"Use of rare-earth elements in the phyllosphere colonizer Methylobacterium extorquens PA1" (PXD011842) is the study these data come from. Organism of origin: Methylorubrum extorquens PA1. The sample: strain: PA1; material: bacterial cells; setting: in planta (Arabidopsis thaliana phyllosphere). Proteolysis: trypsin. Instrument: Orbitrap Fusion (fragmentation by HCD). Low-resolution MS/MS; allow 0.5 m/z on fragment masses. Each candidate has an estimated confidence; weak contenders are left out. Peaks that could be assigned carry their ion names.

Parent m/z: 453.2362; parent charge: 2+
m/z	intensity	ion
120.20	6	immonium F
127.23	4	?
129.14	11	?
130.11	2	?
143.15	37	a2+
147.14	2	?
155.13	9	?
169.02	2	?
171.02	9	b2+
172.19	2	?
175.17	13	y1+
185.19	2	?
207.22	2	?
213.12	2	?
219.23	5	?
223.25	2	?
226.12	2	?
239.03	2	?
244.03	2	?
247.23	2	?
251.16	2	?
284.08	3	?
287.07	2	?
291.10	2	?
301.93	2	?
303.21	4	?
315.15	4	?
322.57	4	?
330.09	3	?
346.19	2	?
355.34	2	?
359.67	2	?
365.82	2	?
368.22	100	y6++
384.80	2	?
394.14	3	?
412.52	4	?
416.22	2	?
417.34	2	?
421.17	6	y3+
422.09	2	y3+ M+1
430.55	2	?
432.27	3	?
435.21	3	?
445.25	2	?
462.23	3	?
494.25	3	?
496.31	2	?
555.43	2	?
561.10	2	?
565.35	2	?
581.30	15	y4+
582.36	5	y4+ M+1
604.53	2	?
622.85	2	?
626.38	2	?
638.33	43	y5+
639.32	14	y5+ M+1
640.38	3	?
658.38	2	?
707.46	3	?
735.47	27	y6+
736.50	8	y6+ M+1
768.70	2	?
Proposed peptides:
1. AVPGC[Carbamidomethyl]FVR, high
Modifications: carbamidomethylation on C5
Formula: C40H64N12O10S
Theoretical neutral mass: 904.4589 Da
Precursor error: -1.2 ppm
Share of listed intensity explained: 67%
From protein: 2,3,4,5-tetrahydropyridine-2,6-dicarboxylate N-succinyltransferase (dapD, A9W317)
Position in protein: 108-115
Protein's organism: Methylorubrum extorquens
Residues whose order the peaks leave open: A1-V2, F6-V7